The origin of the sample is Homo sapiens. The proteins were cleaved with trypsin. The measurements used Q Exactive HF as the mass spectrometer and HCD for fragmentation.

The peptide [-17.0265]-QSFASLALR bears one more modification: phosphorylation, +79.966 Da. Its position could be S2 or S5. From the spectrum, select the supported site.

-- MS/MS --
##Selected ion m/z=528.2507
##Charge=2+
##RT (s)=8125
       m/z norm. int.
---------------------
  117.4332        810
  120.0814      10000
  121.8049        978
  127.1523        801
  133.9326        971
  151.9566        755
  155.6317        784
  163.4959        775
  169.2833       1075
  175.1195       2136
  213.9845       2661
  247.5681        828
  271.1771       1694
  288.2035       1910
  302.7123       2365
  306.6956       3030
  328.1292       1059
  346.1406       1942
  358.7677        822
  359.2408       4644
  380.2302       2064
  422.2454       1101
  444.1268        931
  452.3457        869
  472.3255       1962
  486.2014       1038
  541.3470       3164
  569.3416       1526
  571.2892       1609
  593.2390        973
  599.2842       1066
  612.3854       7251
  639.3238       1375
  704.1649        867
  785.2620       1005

The modification must be on S5, not on S2, to fit b(3) at 346.1406 and y(5) at 639.3238. The modification resides on S5; written in full, [-17.0265]-QSFAS[+79.9663]LALR.

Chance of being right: 99%
Peaks accounted for: 120.0814 is immonium F, 175.1195 is y(1), 271.1771 is y(2)-NH3, 288.2035 is y(2), 306.6956 is y(6)-H3PO4++, 328.1292 is b(3)-H2O, 346.1406 is b(3), 359.2408 is y(3), 380.2302 is y(7)-H3PO4++, 472.3255 is y(4), 486.2014 is b(5)-H3PO4, 541.3470 is y(5)-H3PO4, 599.2842 is b(6)-H3PO4, 612.3854 is y(6)-H3PO4, 639.3238 is y(5)